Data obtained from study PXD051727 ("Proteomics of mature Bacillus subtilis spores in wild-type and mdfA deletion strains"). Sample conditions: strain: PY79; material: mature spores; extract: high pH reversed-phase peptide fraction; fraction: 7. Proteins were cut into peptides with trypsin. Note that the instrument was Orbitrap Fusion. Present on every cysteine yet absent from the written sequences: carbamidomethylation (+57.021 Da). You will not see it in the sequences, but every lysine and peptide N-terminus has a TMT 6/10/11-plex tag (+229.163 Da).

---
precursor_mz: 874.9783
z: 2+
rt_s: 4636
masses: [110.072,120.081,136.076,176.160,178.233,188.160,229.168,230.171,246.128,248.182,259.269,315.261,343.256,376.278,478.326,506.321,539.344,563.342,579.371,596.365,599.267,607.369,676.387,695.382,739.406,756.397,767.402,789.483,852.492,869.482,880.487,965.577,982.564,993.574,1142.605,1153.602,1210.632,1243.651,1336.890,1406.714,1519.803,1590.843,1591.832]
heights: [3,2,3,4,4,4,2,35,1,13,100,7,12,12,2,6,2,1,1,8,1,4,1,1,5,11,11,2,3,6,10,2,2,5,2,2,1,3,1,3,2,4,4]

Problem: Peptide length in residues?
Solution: The peptide has 10 residues.

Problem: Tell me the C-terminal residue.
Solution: Lysine, written K.

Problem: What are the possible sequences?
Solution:
- LYTCLICGYK 0.99

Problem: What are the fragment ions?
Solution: whole tag = 230.17, b1 = 343.26, y1 = 376.28, y4 = 756.40, b4 = 767.40, b5 = 880.49, y3 = 596.37, a1 = 315.26, b2 = 506.32, y5 = 869.48, b6 = 993.57, a4 = 739.41, b3 = 607.37, y8 = 1243.65, a5 = 852.49, Y immonium = 136.08, y9 = 1406.71, b7 = 1153.60, y7 = 1142.61, y2 = 539.34, a2 = 478.33, a6 = 965.58, y6 = 982.56, a3 = 579.37, b8 = 1210.63

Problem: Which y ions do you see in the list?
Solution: y1, y2, y3, y4, y5, y6, y7, y8 and y9.

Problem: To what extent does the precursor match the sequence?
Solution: The calculated m/z is 874.9776, so the error is +0.8 ppm.